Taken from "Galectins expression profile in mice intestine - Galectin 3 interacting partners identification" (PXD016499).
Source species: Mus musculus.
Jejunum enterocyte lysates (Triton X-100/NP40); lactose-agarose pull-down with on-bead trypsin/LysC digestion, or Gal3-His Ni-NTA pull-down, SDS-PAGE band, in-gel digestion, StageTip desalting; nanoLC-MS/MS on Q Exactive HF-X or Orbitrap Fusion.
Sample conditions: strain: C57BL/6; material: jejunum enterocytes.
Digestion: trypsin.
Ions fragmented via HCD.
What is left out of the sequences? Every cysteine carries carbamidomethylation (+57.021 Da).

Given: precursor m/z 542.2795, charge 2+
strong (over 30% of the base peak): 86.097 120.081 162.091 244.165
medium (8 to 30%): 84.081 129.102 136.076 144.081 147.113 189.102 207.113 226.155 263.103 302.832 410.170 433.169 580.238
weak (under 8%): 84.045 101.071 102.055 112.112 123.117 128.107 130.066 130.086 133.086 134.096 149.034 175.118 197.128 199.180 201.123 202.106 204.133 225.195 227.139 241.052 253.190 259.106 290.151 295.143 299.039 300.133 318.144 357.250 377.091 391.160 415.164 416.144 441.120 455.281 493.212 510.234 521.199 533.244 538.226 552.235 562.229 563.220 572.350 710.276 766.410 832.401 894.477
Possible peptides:
1. (ac)-FQDFFIPK - 90%
Theoretical neutral mass: 1082.5437 Da
Error: +0.7 ppm
Intensity explained: 71%
Organism: Mus musculus
Measured neutral mass: 1082.544 Da
What each peak is: [(84.045, "immonium Q-17"), (84.081, "immonium K-17"), (86.097, "immonium L/I"), (101.071, "immonium Q"), (120.081, "immonium F"), (129.102, "y1-18"), (130.086, "y1-17"), (147.113, "y1"), (162.091, "a1"), (226.155, "y2-18"), (227.139, "y2-17"), (244.165, "y2"), (263.103, "int(DF)"), (290.151, "a2"), (295.143, "int(FF)"), (300.133, "b2-18"), (318.144, "b2"), (357.250, "y3"), (391.160, "int(QDF)"), (410.170, "int(DFF)"), (415.164, "b3-18"), (416.144, "b3-17"), (433.169, "b3"), (538.226, "int(QDFF)"), (562.229, "b4-18"), (563.220, "b4-17"), (580.238, "b4"), (710.276, "b5-17"), (766.410, "y6"), (894.477, "y7")]